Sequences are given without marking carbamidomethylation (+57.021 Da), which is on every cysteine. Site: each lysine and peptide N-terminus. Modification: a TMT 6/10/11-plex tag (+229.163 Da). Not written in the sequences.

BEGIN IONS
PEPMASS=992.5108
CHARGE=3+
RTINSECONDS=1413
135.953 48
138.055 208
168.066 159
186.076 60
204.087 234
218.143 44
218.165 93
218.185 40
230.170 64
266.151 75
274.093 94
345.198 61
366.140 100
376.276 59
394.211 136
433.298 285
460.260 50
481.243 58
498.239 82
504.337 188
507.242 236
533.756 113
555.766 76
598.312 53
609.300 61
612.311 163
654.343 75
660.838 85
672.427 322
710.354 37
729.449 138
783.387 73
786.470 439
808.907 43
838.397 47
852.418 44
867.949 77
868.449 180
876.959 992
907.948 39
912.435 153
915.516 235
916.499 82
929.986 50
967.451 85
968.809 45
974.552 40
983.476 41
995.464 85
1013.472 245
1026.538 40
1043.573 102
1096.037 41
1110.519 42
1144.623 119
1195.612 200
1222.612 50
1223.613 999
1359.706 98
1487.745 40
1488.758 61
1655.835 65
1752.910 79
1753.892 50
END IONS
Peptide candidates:
1) TEGHEETPLPPAQSQTQEGGPAAGK (0.99)
Theoretical neutral mass: 2974.5038 Da | Intensity explained: 77% | Bond coverage: 20 of 24 | Protein match: Microtubule-associated protein 6 (Map6, Q63560) | Species: Rattus norvegicus | Precursor neutral mass: 2974.511 Da | Order taken from the database: T1-E2, G3-H4, P11-A12, P21-A22
Ions assigned:
  230.17 cleaved tag
  266.15 internal-PPA
  376.28 y1
  394.21 internal-PPAQ
  433.30 y2
  460.26 b2
  481.24 internal-PPAQS
  498.24 b7-H2O++
  504.34 y3
  507.24 b7++
  555.77 b8++
  609.30 internal-PPAQSQ
  612.31 b9++
  654.34 b4
  660.84 b10++
  672.43 y5
  729.45 y6
  783.39 b5
  786.47 y7
  808.91 b13++
  852.42 b14++
  867.95 y16-H2O++
  868.45 y16-NH3++
  876.96 y16++
  907.95 b15-NH3++
  912.44 b6
  915.52 y8
  995.46 b7-H2O
  1013.47 b7
  1026.54 y9-NH3
  1043.57 y9
  1110.52 b8
  1144.62 y10
  1195.61 a9
  1223.61 b9
  1359.71 y12
  1488.76 b12
  1655.84 y15
  1752.91 y16

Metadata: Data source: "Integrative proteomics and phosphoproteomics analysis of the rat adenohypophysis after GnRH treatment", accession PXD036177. The material is from Rattus norvegicus. Sample details: material: adenohypophysis; multiplexed conditions: negative control and GnRH (gonadorelin) treated. The protein sample was treated with trypsin for digestion. Data were collected with HCD fragmentation on Q Exactive HF.